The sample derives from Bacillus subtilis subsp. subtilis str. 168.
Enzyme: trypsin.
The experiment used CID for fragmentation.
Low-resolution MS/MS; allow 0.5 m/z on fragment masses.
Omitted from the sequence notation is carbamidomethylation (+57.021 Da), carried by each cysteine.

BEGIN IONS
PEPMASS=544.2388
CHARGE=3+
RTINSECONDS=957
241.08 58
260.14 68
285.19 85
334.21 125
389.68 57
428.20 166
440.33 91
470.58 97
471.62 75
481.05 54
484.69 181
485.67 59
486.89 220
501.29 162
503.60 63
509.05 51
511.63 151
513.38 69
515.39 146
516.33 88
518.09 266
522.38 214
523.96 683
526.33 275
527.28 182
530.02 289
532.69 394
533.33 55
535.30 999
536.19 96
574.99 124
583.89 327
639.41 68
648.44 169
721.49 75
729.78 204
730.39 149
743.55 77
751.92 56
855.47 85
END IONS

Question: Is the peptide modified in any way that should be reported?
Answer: Yes. Mods: carbamylation on the N-terminus.

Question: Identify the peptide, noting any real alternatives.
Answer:
1) (carb)-EYEHSCDNLHRK, probability 0.85
2) none of these, probability 0.15

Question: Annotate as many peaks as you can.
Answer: [(285.19, "y2-H2O"), (334.21, "y5 2+"), (389.68, "y9 3+"), (440.33, "y3"), (515.39, "y8 2+"), (535.30, "y4-H2O"), (536.19, "y4-H2O isotope"), (574.99, "y9-H2O 2+"), (583.89, "y9 2+"), (639.41, "y10-H2O 2+"), (648.44, "y10 2+"), (729.78, "y11 2+")]

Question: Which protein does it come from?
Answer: UPF0111 protein YkaA (ykaA, O34454), residues 147 to 158.